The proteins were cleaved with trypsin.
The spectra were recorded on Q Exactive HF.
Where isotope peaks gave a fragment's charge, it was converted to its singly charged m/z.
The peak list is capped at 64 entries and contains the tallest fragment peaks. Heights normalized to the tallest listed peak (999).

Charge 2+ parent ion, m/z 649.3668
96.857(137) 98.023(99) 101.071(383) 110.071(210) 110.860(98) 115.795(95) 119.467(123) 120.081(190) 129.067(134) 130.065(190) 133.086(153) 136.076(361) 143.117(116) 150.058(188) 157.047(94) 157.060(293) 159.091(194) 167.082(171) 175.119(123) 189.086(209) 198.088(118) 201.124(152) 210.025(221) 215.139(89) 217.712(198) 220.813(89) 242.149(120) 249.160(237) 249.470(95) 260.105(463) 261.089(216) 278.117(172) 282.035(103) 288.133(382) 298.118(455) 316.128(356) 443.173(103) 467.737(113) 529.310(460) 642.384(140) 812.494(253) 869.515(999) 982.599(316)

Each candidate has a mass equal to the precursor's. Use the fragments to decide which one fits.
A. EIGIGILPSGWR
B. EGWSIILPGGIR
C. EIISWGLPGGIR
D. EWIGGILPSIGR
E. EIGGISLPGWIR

D, sequence EWIGGILPSIGR.

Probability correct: 0.99
Peaks accounted for: 159.091 (imm W) | 175.119 (y(1)) | 288.133 (a(2)) | 298.118 (b(2)-H2O) | 316.128 (b(2)) | 529.310 (y(5)) | 642.384 (y(6)) | 812.494 (y(8)) | 869.515 (y(9)) | 982.599 (y(10))